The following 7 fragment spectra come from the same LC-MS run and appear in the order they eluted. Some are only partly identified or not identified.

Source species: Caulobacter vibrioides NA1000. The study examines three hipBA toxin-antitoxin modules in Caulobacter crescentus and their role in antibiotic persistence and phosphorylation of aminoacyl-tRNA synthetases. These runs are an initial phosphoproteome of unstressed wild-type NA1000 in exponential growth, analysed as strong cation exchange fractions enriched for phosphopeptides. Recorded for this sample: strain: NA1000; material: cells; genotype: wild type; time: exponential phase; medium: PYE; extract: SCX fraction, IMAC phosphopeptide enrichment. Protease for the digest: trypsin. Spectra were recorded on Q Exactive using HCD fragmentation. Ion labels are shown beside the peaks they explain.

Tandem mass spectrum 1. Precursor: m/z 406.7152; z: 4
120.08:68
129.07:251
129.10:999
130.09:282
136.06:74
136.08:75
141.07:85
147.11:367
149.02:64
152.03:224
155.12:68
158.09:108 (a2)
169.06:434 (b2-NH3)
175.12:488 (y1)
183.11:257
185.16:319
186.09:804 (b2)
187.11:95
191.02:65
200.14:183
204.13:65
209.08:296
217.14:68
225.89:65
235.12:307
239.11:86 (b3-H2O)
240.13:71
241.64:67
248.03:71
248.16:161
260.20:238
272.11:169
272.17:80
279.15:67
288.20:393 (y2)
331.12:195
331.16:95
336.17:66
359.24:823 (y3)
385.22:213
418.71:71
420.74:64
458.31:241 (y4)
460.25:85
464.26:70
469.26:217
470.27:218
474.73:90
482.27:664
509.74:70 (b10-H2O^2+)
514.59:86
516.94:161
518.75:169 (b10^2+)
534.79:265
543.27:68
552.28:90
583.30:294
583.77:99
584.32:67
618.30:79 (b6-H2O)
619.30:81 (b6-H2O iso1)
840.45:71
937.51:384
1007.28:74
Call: GQANKHPMTAEVALR with an M+1 precursor - very likely, 90%
Modified residues: none
Share of listed intensity explained: 30%
Protein match: Phosphoglucosamine mutase (glmM, B8GXK7)
Protein positions: 14-28
Species: Caulobacter vibrioides

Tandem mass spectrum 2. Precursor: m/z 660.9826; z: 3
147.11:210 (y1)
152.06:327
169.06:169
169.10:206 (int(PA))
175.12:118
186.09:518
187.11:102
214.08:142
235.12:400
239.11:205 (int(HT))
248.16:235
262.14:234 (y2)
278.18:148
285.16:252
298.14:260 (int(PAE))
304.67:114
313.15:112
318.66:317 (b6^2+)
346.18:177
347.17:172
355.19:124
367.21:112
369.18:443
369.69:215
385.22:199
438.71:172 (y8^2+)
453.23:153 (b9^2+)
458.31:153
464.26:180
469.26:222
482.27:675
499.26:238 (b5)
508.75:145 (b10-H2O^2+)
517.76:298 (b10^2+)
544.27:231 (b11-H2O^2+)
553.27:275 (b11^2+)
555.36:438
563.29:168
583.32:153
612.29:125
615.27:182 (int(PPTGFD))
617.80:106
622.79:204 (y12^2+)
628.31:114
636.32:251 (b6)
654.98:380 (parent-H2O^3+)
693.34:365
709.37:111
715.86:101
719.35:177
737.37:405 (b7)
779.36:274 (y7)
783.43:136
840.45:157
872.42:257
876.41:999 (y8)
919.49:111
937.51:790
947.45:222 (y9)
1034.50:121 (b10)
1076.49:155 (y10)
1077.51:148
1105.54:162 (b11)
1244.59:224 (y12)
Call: (+27.99)-SRVGAHTPAEAPPTGFDDK - long shot, 15%; else S(+27.99)RVGAHTPAEAPPTGFDDK - long shot, 15%
The doubt is over which residue is modified.

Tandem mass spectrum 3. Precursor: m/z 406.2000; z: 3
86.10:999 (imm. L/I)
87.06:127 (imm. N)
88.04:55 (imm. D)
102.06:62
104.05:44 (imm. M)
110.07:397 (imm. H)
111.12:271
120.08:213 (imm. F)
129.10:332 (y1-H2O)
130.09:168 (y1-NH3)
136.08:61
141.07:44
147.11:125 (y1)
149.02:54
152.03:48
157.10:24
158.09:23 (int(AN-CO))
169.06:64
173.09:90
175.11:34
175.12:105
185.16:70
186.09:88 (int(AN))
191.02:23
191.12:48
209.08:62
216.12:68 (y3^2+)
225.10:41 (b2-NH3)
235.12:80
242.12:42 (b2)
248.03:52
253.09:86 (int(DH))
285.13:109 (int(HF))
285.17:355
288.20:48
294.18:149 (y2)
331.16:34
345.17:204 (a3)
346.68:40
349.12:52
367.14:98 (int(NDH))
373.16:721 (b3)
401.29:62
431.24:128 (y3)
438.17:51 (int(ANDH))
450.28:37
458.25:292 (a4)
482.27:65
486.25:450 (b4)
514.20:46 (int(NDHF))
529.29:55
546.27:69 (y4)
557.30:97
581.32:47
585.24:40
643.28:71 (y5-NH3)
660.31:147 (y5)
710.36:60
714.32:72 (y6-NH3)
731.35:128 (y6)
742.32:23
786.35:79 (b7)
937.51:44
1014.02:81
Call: (+27.99)-RGMIANDHFK - very likely, 85%
Modified residues: formylation on the N-terminus
Mass error: -3.0 ppm
Share of listed intensity explained: 71%
Protein match: Dihydrolipoyl dehydrogenase (CCNA_00346, A0A0H3C3C8)
Protein positions: 293-302
Species: Caulobacter vibrioides

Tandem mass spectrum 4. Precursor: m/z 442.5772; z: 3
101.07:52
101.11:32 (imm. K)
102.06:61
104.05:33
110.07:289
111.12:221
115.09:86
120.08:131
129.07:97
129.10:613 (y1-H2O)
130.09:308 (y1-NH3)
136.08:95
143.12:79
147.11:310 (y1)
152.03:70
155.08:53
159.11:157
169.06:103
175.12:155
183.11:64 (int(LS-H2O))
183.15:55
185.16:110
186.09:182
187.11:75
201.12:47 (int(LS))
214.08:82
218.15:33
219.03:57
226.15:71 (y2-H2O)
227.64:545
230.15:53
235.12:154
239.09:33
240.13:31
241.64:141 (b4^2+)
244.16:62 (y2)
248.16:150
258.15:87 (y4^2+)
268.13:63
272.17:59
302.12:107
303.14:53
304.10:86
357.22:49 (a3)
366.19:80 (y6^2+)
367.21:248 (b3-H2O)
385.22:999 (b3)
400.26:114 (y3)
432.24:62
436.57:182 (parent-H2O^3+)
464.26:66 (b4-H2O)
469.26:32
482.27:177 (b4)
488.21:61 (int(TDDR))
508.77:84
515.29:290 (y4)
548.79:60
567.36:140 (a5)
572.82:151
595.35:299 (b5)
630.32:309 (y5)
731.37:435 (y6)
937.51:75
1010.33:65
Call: (+27.99)-RLSPLTDDRPK - very likely, 85%
Modified residues: formylation on the N-terminus
Mass error: -0.1 ppm
Share of listed intensity explained: 56%
Protein match: Nucleotidyltransferase family protein (CCNA_01210, A0A0H3C7D9)
Protein positions: 16-26
Species: Caulobacter vibrioides

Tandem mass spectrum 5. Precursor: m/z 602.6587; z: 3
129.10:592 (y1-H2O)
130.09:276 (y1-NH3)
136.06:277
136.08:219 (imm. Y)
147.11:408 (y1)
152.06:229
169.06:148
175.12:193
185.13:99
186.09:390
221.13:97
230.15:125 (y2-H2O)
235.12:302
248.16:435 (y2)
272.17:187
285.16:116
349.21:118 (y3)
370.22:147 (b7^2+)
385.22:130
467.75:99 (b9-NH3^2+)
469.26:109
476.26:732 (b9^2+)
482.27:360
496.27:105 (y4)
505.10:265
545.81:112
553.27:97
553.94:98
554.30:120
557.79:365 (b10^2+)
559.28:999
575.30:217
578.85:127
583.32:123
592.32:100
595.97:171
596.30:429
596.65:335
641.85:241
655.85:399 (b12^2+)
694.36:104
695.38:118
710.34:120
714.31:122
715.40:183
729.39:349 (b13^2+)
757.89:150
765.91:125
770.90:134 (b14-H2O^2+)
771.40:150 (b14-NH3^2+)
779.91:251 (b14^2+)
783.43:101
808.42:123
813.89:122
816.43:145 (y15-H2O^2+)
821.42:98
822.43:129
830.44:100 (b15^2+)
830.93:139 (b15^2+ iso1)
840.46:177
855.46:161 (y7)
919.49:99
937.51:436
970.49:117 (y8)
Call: RAQVAGRPDYPVFTTK - near certain, 99%
Modified residues: none
Mass error: -2.3 ppm
Share of listed intensity explained: 40%
Protein match: Bifunctional protein PutA (putA, A0A0H3C5Q1)
Protein positions: 352-367
Species: Caulobacter vibrioides

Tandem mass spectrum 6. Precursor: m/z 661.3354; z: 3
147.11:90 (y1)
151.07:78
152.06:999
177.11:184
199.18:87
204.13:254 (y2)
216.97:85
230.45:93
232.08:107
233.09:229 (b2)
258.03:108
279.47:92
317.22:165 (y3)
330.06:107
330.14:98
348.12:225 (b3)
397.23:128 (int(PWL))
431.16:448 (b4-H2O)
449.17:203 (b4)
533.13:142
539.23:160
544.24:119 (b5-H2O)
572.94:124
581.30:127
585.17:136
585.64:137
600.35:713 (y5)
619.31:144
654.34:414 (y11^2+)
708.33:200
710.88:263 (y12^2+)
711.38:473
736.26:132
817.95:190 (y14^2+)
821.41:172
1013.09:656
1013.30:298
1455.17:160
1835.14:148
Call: (+27.99)-GFDTLLAHRPMDPWLGK - very likely, 90%
Modified residues: formylation on the N-terminus
Mass error: -1.8 ppm
Share of listed intensity explained: 40%
Protein match: Dihydroorotase (CCNA_02526, A0A0H3CAV9)
Protein positions: 179-195
Species: Caulobacter vibrioides

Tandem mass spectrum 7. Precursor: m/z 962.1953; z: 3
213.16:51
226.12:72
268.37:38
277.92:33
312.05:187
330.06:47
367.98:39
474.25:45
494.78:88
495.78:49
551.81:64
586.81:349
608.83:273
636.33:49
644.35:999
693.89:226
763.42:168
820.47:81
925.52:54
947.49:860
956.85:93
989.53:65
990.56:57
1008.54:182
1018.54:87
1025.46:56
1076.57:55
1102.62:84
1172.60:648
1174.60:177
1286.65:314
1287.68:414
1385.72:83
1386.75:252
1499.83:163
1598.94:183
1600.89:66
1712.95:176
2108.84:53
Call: no confident match